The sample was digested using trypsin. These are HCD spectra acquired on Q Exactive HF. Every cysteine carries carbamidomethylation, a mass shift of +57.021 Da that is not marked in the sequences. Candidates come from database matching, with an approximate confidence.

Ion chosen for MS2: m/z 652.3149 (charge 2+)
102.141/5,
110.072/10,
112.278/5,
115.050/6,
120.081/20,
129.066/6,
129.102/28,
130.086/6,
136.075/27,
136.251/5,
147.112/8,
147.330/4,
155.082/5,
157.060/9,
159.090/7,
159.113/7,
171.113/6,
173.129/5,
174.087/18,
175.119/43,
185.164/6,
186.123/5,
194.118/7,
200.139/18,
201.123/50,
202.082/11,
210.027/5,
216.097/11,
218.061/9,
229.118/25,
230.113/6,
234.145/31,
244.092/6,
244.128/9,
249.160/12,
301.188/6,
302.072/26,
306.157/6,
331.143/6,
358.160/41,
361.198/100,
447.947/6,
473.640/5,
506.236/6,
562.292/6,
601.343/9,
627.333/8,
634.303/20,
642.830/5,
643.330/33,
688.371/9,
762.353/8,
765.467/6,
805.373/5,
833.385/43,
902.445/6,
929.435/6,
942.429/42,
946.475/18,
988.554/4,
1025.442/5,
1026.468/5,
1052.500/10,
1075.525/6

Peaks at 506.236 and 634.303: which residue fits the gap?
Difference 128.067, in line with glutamine (Q) (residue mass 128.059).

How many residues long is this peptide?
Residues: 11.

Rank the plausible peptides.
DIEIAQQAEMR
Conf.: 0.90

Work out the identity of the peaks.
  175.119 y1
  201.123 a2
  229.118 b2
  306.157 y2
  358.160 b3
  506.236 y4
  634.303 y5
  762.353 y6
  833.385 y7
  929.435 y8-NH3
  946.475 y8
  1075.525 y9

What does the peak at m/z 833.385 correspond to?
m/z 833.385 is y7: the last 7 residues (AQQAEMR), charge 1+.

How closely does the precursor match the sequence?
The calculated m/z equals 652.3192; accordingly, the error equals -6.6 ppm.